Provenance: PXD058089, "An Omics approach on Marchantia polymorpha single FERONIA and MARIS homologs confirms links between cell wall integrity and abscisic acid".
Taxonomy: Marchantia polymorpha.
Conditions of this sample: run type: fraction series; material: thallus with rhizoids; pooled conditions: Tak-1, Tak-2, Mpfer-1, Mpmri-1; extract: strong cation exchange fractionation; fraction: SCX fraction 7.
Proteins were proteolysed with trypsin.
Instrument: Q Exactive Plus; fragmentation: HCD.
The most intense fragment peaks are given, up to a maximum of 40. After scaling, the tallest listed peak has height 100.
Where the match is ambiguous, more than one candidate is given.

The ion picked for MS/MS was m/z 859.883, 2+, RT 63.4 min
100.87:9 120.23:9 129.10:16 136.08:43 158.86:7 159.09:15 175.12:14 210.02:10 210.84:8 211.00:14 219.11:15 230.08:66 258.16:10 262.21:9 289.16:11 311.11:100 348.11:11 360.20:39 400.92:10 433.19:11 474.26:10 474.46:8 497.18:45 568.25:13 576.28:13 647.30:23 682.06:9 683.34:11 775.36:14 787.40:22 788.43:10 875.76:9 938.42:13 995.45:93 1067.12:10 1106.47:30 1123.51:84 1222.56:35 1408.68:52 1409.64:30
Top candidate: YM[Oxidation]WVQGYQATDAGGR (secure, 99%)
Formula: C75H107N21O24S
Monoisotopic mass: 1717.7519 Da
Protein match: F-box domain-containing protein (AXG93_638s1020, A0A176W505)
Species: Marchantia polymorpha
Measured neutral mass: 1717.751 Da
Order not fixed by the main ion series: Y1-M2, T10-D11
Fragment annotation:
100.87 9 ?
120.23 9 ?
129.10 16 ?
136.08 43 immonium Y
158.86 7 ?
159.09 15 immonium W
175.12 14 y1
210.02 10 ?
210.84 8 ?
211.00 14 ?
219.11 15 ?
230.08 66 ?
258.16 10 ?
262.21 9 ?
289.16 11 y3
311.11 100 b2
348.11 11 ?
360.20 39 y4
400.92 10 ?
433.19 11 b3-CH4SO
474.26 10 ?
474.46 8 ?
497.18 45 b3
568.25 13 ?
576.28 13 y6
647.30 23 y7
682.06 9 ?
683.34 11 ?
775.36 14 y8
787.40 22 ?
788.43 10 ?
875.76 9 ?
938.42 13 y9
995.45 93 y10
1067.12 10 ?
1106.47 30 y11-NH3
1123.51 84 y11
1222.56 35 y12
1408.68 52 y13
1409.64 30 ?